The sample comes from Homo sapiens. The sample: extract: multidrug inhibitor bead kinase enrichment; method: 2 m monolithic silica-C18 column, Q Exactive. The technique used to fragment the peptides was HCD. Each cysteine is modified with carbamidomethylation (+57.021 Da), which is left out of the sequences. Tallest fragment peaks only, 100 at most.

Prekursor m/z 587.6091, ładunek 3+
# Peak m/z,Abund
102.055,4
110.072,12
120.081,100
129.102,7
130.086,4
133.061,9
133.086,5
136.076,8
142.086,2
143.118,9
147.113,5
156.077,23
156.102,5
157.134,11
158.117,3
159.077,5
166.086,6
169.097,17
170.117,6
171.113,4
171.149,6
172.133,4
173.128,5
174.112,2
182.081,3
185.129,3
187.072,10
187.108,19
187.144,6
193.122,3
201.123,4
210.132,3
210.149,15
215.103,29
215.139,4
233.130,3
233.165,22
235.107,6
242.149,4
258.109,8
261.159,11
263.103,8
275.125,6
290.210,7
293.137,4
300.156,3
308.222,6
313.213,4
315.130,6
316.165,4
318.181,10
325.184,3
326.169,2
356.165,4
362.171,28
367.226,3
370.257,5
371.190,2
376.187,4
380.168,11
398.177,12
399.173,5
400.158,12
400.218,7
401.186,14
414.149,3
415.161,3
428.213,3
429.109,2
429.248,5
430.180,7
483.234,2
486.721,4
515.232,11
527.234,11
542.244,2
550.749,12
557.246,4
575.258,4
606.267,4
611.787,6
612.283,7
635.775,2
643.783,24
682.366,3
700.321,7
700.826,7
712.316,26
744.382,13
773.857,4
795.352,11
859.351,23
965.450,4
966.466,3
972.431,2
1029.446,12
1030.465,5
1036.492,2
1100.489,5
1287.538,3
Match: VDFLGEAGIM(ox)GQFSHH, 99%
Molecular formula: C78H113N21O24S | Calculated monoisotopic mass: 1759.7988 Da | Source protein: Ephrin type-A receptor 2 (EPHA2, P29317) | Position in protein: 658-673 | Protein's organism: Homo sapiens | Neutral mass: 1759.805 Da
Annotation: 120.081 (Imm-F); 215.103 (b2); 362.171 (b3); 712.316 (y6); 643.783 (y12(2+)); 859.351 (y7); 156.077 (y1); 233.165 (int. FL-CO); 187.108 (a2); 398.177 (y7-CH4SO(2+)); 550.749 (y10(2+)); 110.072 (Imm-H); 261.159 (int. FL); 795.352 (y7-CH4SO); 515.232 (y9(2+)); 380.168 (y3); 527.234 (y4); 318.181 (int. FLG); 187.072 (int. GE); 143.118 (int. LG-CO); 263.103 (int. DF); 258.109 (int. GEA); 612.283 (y12-CH4SO(2+) M+1); 700.826 (y13(2+) M+1); 700.321 (y13(2+)); 430.180 (y7(2+)); 275.125 (y2-H2O); 235.107 (int. FS); 315.130 (int. GEAG); 611.787 (y12-CH4SO(2+)); 1100.489 (y10); 159.077 (int. GE-CO); 486.721 (y8(2+)); 242.149 (int. AGI); 102.055 (Imm-E); 376.187 (int. DFL); 293.137 (y2); 606.267 (y11-H2O(2+)); 773.857 (y14(2+)); 171.113 (int. LG); 300.156 (int. LGE); 483.234 (y9-CH4SO(2+)); 972.431 (y8); 371.190 (int. LGEA); 1036.492 (y10-CH4SO)